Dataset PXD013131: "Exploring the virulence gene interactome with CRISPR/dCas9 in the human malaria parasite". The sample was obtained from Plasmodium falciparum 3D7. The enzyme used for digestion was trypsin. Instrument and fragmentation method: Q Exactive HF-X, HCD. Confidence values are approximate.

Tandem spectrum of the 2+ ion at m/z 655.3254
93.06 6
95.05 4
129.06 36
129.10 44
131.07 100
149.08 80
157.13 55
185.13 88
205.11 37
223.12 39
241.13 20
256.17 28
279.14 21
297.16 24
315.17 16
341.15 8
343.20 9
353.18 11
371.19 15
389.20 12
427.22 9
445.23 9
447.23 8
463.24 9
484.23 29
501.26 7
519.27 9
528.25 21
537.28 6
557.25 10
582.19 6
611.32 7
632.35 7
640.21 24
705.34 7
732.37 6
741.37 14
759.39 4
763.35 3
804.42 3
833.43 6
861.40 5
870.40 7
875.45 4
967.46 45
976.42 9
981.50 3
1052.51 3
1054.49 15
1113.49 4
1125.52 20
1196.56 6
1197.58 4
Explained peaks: y(4) 528.25 | y(6) +NV 741.37 | y(7) +E 870.40 | y(8) +P 967.46 | y(8)²⁺ 484.23 | y(9) +S 1054.49 | y(10) +A 1125.52 | y(11) +A 1196.56 | b(2) +LA 185.13 | b(3) +A 256.17 | b(4) +S 343.20 | y(1)-H2O 129.10 | a(2) 157.13 | PEN internal 341.15
Candidates, best first:
#1 LAASPENVSMYK - firm, 99%
Error: -1.6 ppm | Bond coverage: 7 of 11 | Measured neutral mass: 1308.636 Da | Residues the ladder does not order: N7-V8, S9-K12